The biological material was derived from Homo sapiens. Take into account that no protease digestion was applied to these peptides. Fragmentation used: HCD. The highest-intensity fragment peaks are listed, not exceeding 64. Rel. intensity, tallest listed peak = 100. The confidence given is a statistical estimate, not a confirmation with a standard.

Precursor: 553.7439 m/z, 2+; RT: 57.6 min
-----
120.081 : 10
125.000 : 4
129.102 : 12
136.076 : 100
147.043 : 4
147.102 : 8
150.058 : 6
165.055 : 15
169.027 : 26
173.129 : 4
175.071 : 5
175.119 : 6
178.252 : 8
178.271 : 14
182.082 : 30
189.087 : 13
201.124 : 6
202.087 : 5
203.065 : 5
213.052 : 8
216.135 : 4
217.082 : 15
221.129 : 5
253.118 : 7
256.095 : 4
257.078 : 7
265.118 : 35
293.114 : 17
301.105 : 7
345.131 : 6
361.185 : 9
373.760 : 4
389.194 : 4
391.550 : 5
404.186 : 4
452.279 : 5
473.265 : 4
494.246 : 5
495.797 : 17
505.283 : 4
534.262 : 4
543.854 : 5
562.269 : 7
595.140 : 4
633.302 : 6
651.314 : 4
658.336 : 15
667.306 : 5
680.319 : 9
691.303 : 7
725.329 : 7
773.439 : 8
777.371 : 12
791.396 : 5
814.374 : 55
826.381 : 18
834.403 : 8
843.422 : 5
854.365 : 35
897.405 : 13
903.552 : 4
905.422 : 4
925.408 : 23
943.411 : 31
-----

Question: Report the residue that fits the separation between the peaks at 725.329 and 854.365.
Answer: The residue matching the gap of 129.036 is glutamate (E), residue mass 129.043.

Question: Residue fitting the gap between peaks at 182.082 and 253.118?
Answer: Difference 71.036, in line with alanine (A) (residue mass 71.037).

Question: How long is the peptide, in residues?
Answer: 8 residues in total.

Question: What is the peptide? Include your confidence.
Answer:
1) YEFREEAY | 0.99

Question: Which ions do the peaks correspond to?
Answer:
Imm-Y 136.076
y6 814.374
a2 265.118
b6 854.365
y7 943.411
y1 182.082
b7 925.408
b2 293.114
a7 897.405
Imm-F 120.081
b5 725.329
y2 253.118
y5 667.306

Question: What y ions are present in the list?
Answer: y1, y2, y5, y6 and y7.

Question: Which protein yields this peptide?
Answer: Heterogeneous nuclear ribonucleoprotein U-like protein 2 (HNRNPUL2, Q1KMD3), residues 215 to 222.

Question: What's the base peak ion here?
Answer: The peak at m/z 136.076 is assigned to Imm-Y, which represents the immonium ion of tyrosine.

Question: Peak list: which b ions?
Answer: b2, b5, b6 and b7.